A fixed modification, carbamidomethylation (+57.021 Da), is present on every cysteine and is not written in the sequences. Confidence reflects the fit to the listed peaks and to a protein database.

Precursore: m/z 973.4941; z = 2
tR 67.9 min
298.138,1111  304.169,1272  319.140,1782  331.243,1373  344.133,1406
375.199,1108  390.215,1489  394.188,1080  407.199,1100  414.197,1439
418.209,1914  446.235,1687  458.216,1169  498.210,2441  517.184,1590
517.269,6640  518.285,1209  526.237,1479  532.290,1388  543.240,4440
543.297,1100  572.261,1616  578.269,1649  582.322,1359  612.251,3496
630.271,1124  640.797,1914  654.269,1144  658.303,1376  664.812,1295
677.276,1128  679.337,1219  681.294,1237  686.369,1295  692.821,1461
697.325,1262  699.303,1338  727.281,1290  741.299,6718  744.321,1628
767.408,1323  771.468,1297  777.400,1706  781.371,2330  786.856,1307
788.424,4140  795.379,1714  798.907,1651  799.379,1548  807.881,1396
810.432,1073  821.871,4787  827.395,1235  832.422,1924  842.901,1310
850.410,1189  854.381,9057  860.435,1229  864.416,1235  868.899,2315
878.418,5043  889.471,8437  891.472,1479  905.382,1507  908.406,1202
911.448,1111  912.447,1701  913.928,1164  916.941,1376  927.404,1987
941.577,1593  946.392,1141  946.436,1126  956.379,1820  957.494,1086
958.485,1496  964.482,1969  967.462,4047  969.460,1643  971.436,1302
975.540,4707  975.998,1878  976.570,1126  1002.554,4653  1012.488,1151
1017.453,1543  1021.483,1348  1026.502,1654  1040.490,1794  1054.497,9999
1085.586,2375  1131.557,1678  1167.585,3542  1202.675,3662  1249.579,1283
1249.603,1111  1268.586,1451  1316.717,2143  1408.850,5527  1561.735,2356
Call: AENSDLNSLITTAVAAAER
Estimated confidence: 0.99
Mods: none
Precursor mass error: -0.8 ppm
Explained intensity: 22%
From protein: Nuclear pore complex protein NUP133 (NUP133, F4IGA5)
Location: 230-248
Precursor neutral mass: 1944.974 Da
Order not fixed by the main ion series: A1-D5, S8-L9, T12-V14, A17-R19
What each peak is: 375.199 [y3], 446.235 [y4], 517.184 [b5], 517.269 [y5], 612.251 [b6-H2O], 630.271 [b6], 727.281 [b7-NH3], 744.321 [b7], 788.424 [y8], 889.471 [y9], 927.404 [b9-NH3], 964.482 [precursor-H2O^2], 1002.554 [y10], 1040.490 [b10-NH3], 1202.675 [y12], 1316.717 [y13]

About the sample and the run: The sample analysed here came from Arabidopsis thaliana. The digesting enzyme was trypsin. Which instrument? maXis.